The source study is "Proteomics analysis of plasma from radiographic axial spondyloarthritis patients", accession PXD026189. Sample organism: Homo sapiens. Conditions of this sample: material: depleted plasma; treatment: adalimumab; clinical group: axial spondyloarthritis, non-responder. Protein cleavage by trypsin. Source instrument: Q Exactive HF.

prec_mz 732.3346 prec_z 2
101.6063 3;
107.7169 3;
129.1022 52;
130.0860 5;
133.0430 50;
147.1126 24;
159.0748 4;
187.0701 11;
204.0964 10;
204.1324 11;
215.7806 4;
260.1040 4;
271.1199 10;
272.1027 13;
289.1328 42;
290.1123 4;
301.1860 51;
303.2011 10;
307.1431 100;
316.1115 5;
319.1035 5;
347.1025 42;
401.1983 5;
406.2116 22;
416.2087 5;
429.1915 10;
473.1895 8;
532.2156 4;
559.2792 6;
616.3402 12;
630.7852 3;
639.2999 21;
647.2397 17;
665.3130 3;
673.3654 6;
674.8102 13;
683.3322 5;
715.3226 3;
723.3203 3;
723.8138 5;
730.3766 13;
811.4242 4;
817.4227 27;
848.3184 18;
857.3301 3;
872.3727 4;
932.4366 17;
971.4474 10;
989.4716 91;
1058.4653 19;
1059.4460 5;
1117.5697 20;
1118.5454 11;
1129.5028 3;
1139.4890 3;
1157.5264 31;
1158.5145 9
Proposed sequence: DAC(cam)KGDSGGPLVC(cam)K
Probability correct: 0.99
Modified residues: carbamidomethylation on C3 and carbamidomethylation on C13 | Elemental formula: C58H98N18O22S2 | Calculated mass: 1462.6544 Da | Mass error: +0.1 ppm | Backbone bonds with an ion: 12 of 13
Labelled peaks: 307.14 = y(2) | 989.47 = y(10) | 129.10 = y(1)-H2O | 133.04 = imm(C(cam)) | 289.13 = y(2)-H2O | 347.10 = b(3) | 1157.53 = b(12) | 817.42 = y(8) | 147.11 = y(1) | 406.21 = y(3) | 639.30 = y(12)^2+ | 1117.57 = y(11) | 1058.47 = b(11) | 848.32 = b(9) | 932.44 = y(9) | 647.24 = b(6) | 674.81 = y(13)^2+ | 616.34 = y(5) | 187.07 = b(2) | 971.45 = y(10)-H2O | 473.19 = b(10)^2+ | 673.37 = y(6) | 559.28 = y(11)^2+ | 723.81 = precursor-NH3^2+ | 319.10 = a(3) | 130.09 = y(1)-NH3 | 290.11 = y(2)-NH3 | 532.22 = b(5) | 260.10 = internal VC(cam) | 159.07 = a(2) | 723.32 = precursor-H2O^2+ | 630.79 = y(12)-NH3^2+